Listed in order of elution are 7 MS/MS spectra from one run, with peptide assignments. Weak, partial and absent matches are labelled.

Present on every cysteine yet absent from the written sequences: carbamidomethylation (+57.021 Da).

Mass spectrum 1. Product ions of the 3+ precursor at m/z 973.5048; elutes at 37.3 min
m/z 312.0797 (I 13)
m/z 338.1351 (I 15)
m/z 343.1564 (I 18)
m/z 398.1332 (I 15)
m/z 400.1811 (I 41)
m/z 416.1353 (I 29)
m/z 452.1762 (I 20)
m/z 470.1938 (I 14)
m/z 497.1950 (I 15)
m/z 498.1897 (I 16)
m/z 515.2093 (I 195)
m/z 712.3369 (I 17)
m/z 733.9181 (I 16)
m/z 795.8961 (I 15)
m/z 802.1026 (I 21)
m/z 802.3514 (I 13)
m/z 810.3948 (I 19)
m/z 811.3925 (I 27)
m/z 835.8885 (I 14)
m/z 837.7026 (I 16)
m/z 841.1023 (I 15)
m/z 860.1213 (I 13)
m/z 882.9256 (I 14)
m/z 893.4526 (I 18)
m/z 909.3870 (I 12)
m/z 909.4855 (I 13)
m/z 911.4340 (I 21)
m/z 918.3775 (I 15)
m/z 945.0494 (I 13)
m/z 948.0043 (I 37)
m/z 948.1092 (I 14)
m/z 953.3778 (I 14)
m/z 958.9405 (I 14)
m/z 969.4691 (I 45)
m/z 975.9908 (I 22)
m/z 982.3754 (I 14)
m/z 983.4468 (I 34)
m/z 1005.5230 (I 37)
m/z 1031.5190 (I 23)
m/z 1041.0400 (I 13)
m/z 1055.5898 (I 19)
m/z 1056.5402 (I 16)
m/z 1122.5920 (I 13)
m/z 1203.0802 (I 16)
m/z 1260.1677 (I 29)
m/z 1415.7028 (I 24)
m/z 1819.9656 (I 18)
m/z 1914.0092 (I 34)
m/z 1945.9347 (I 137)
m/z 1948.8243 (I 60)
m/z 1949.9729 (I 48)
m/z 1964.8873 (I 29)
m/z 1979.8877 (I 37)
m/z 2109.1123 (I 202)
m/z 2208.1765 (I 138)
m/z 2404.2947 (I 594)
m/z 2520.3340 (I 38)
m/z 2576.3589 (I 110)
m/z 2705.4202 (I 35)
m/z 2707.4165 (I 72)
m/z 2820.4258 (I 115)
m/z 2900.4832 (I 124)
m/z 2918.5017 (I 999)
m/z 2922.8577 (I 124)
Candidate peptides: {"VNEGDPVVVDAETQEAWLRPRPDVVK": "90%"}
Identified fragments: y16++ = 948.0043, y17++ = 1005.5230, y18+ = 2109.1123, y19+ = 2208.1765, y21+ = 2404.2947, y22++ = 1260.1677, y23+ = 2576.3589, y24+ = 2705.4202, b3+ = 343.1564, b4+ = 400.1811, b5+ = 515.2093, b8+ = 810.3948, b9+ = 909.4855, b5-H2O+ = 497.1950, b5-NH3+ = 498.1897, precursor+ = 2918.5017

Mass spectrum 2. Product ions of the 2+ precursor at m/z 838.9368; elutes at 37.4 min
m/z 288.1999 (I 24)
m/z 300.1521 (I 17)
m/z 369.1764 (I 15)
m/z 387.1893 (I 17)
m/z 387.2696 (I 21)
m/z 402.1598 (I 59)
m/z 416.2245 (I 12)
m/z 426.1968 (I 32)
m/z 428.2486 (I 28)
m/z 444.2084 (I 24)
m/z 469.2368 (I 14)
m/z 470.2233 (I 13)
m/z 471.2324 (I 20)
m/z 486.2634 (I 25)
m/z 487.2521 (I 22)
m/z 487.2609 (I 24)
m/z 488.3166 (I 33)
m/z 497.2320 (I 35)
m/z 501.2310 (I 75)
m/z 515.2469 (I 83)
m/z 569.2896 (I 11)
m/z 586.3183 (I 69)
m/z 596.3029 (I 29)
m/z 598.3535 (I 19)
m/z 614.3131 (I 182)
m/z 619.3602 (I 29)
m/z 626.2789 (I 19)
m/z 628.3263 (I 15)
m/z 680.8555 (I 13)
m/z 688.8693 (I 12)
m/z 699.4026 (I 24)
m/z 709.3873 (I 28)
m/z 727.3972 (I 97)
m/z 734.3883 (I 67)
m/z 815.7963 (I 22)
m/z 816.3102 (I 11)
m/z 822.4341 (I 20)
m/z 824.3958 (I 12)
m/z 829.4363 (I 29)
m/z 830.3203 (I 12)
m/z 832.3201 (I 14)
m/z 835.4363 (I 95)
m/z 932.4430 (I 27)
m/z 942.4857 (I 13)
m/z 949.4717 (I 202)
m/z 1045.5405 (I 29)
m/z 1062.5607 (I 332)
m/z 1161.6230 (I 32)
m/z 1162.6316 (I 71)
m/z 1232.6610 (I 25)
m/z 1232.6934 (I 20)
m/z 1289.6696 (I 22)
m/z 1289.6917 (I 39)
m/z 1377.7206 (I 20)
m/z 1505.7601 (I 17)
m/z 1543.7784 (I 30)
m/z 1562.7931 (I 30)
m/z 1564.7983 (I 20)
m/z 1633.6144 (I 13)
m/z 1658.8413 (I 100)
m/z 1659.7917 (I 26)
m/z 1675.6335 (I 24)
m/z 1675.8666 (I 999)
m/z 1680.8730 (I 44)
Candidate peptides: unknown
Seems to contain ions of: IGESGAVLNTDMTVIR (2+, m/z 838.44): b4+ = 387.1893, y3+ = 387.2696, b5+ = 444.2084, y4+ = 488.3166, b6+ = 515.2469, b7+ = 614.3131, y5+ = 619.3602, b8+ = 727.3972, y6+ = 734.3883, y7+ = 835.4363, b10+ = 942.4857, y8+ = 949.4717, y9+ = 1062.5607, y10+ = 1161.6230, y11+ = 1232.6610, y12+ = 1289.6917, y14+ = 1505.7601, y15+ = 1562.7931

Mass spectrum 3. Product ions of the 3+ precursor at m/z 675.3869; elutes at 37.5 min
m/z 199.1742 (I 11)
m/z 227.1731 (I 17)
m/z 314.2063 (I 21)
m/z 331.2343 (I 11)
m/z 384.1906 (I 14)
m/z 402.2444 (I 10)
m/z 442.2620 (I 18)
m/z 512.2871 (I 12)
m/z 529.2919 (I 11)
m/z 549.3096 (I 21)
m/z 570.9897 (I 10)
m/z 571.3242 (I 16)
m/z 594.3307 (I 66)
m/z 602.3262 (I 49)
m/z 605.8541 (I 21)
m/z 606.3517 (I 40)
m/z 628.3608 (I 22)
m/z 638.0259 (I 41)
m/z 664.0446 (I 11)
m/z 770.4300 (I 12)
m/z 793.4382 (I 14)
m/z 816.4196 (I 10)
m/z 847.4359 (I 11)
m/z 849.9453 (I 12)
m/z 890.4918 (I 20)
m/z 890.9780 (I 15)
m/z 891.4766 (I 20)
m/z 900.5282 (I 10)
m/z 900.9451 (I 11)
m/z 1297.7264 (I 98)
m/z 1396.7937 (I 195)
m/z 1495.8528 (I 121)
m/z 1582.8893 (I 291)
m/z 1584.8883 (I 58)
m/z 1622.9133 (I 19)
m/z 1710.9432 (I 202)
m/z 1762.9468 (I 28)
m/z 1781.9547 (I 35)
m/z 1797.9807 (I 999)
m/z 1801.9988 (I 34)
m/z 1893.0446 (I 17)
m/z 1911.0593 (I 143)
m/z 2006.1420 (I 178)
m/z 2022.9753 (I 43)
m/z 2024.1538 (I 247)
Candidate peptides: {"LLSQSVVSLREPIAEINR": "99%"}
Identified fragments: y3+ = 402.2444, y5+ = 602.3262, y9++ = 549.3096, y10++ = 605.8541, y11+ = 1297.7264, y12+ = 1396.7937, y13+ = 1495.8528, y14+ = 1582.8893, y15+ = 1710.9432, y15+++ = 570.9897, y16+ = 1797.9807, y17+ = 1911.0593, b2+ = 227.1731, b3+ = 314.2063, b4+ = 442.2620, b5+ = 529.2919, b6+ = 628.3608, b15+ = 1622.9133, y16-H2O++ = 890.4918, y16-NH3++ = 890.9780, y17-H2O+ = 1893.0446, precursor+ = 2024.1538, y15+++ M+1 = 571.3242, y16-NH3++ M+1 = 891.4766

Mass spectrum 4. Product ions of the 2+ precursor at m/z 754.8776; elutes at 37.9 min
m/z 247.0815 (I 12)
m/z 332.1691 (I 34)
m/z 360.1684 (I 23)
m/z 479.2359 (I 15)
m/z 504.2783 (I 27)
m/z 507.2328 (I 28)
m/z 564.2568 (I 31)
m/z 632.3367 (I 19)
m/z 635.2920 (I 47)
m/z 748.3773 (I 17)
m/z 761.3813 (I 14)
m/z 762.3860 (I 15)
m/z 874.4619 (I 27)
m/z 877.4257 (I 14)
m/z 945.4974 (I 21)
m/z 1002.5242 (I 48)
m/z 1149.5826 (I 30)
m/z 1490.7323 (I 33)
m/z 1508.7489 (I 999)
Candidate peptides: no confident match

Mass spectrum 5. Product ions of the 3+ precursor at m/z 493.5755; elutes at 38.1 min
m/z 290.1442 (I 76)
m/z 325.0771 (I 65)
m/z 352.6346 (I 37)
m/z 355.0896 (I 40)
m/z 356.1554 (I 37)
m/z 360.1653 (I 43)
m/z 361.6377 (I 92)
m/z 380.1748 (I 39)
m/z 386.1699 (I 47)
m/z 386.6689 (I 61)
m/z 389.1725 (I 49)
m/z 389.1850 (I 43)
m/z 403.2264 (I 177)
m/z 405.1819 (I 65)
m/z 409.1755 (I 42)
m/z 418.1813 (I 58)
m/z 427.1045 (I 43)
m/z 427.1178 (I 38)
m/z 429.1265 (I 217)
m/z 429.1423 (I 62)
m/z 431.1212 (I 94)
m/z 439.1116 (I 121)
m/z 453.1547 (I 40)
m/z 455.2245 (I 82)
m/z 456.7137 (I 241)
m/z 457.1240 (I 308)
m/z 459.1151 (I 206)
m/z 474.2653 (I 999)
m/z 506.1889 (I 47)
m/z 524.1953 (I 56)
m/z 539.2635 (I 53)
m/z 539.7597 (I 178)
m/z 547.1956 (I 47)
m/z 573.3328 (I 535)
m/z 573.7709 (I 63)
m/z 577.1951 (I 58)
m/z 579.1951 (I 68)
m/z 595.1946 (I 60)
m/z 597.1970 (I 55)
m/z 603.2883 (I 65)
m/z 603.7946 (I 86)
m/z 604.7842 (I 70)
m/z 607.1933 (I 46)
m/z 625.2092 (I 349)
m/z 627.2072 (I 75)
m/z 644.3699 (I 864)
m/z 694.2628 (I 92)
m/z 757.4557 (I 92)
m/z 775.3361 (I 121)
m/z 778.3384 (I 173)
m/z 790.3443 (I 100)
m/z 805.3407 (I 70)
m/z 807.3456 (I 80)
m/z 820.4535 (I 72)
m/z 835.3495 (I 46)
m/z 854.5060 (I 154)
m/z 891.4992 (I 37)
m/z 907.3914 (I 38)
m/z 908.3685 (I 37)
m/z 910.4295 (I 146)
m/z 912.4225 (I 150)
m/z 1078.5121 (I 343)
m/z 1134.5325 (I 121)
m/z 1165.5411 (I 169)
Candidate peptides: no peptide assigned

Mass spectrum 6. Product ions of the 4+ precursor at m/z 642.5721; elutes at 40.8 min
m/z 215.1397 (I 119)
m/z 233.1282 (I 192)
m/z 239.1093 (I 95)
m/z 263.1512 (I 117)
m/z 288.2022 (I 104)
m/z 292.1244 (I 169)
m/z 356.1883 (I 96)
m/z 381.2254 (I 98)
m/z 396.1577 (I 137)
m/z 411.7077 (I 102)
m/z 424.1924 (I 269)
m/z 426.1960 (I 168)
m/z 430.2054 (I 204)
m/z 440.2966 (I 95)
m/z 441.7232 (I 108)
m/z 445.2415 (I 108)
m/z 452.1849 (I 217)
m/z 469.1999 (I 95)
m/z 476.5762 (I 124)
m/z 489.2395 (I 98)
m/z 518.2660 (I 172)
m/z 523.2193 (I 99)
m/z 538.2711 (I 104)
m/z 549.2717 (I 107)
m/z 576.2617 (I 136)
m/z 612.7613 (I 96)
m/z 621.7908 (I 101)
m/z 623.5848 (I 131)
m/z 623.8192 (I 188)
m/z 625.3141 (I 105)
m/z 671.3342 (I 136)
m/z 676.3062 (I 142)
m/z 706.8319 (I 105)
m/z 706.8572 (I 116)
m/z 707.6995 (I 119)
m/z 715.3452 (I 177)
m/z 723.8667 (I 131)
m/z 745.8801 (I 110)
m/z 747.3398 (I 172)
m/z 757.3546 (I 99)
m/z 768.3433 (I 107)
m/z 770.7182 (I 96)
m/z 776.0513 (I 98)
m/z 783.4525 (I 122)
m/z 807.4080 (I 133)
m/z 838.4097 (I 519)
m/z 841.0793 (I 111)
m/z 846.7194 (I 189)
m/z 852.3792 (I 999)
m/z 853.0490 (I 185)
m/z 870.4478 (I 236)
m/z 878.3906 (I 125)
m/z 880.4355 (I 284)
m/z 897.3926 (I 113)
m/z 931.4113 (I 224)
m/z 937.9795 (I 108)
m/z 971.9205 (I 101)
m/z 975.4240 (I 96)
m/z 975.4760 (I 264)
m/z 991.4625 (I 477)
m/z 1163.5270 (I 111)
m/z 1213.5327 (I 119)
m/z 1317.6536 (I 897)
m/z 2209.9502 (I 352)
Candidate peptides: {"EIGEQHAMILQASALHYVENWK": "90%"}
Identified fragments: y6+ = 838.4097, y7+ = 975.4760, y10++ = 623.8192, y11+ = 1317.6536, y16+++ = 625.3141, b19+++ = 707.6995, y3-NH3+ = 430.2054, b6-H2O+ = 676.3062, b7-H2O+ = 747.3398, b8-H2O+ = 878.3906, b9-H2O+ = 991.4625, b17-H2O++ = 937.9795, a2+ = 215.1397

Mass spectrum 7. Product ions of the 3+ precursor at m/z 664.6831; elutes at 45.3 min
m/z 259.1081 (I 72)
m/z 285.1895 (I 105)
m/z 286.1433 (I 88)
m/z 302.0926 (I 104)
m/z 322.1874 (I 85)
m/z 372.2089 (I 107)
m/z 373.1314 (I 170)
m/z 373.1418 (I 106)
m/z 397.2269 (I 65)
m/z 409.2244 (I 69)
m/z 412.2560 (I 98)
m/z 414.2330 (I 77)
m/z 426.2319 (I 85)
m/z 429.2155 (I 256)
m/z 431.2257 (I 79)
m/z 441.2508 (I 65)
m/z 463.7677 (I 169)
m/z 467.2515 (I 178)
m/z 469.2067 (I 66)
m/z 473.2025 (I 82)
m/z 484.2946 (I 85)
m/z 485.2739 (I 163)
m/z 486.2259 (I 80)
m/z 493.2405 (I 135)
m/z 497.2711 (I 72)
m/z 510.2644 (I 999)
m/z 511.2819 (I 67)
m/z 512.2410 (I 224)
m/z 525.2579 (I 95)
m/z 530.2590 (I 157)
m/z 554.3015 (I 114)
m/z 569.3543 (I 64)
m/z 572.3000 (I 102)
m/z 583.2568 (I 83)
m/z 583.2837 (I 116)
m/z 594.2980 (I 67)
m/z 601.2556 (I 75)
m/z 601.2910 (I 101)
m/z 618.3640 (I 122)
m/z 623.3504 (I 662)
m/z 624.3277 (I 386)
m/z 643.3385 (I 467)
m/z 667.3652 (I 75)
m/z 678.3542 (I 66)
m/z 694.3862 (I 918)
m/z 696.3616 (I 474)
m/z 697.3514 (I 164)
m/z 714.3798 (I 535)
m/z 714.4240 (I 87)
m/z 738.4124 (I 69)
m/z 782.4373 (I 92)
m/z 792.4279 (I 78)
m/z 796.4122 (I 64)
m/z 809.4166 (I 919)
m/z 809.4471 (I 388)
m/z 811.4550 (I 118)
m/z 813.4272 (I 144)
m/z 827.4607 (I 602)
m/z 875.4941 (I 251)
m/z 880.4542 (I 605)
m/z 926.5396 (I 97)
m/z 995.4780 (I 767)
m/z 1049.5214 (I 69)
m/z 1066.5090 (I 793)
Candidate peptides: {"ALTQTGAALVADADALTSFR": "99%"}
Identified fragments: y2+ = 322.1874, y3+ = 409.2244, y4+ = 510.2644, y5+ = 623.3504, y6+ = 694.3862, y7+ = 809.4166, y8+ = 880.4542, y9+ = 995.4780, y10+ = 1066.5090, b4+ = 414.2330, b6+ = 572.3000, b7+ = 643.3385, b8+ = 714.3798, b9+ = 827.4607, b10+ = 926.5396, y4-NH3+ = 493.2405, y10-NH3++ = 525.2579, b5-H2O+ = 497.2711, b6-H2O+ = 554.3015, b8-H2O+ = 696.3616, b8-NH3+ = 697.3514, b9-H2O+ = 809.4471

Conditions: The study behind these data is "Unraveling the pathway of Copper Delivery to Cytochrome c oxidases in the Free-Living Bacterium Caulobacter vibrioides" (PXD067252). The sample material stems from Caulobacter vibrioides NA1000. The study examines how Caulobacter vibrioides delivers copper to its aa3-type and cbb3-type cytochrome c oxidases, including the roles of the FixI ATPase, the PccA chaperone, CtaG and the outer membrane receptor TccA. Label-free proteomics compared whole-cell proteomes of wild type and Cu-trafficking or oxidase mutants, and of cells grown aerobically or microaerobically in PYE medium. Experimental condition: strain: NA1000; material: whole cells. The proteins had been digested by trypsin. The peptides were measured on timsTOF Pro.